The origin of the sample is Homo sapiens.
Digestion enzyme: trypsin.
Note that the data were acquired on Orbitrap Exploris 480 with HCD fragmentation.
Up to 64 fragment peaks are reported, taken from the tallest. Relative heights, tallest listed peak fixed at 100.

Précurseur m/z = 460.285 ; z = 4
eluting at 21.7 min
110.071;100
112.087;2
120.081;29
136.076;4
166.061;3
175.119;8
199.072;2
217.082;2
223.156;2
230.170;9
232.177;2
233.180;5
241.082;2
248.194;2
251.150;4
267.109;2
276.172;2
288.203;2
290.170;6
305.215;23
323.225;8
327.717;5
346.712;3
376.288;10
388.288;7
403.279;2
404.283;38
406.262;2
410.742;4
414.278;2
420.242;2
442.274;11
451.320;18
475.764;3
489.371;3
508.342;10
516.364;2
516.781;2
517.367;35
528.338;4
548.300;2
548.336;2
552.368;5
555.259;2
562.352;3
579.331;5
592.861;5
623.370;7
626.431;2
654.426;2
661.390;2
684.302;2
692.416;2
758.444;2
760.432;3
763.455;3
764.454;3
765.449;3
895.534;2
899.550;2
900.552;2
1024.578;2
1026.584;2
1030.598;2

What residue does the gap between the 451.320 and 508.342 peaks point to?
The gap is 57.022, which matches glycine (G), residue mass 57.021.

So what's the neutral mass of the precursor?
First m/z − 1.00728, then × 4: 1837.111 Da.

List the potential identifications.
[+304.2071]-VIHEK[+304.2071]DGK[+304.2071] - very strong

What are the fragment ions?
- H immonium, 110.071
- b1, 404.283
- b2, 517.367
- intact tag, 305.215
- y1, 451.320
- y2, 508.342
- a1, 376.288
- y3, 623.370
- b3^2, 327.717
- y5^2, 592.861
- y4^2, 528.338
- int(IH), 251.150
- int(EK[+304.2071]), 562.352
- a2, 489.371
- b3, 654.426
- int(HE), 267.109
- int(IH-28), 223.156
- a3, 626.431
- int(K[+304.2071]D), 548.336
- y6^2, 661.390

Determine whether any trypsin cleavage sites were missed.
Number missed: 1, directly after K5.

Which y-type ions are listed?
y1, y2, y3, y4, y5 and y6.

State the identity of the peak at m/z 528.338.
That peak, m/z 528.338, is y4^2: the last 4 residues (KDGK), charge 2+.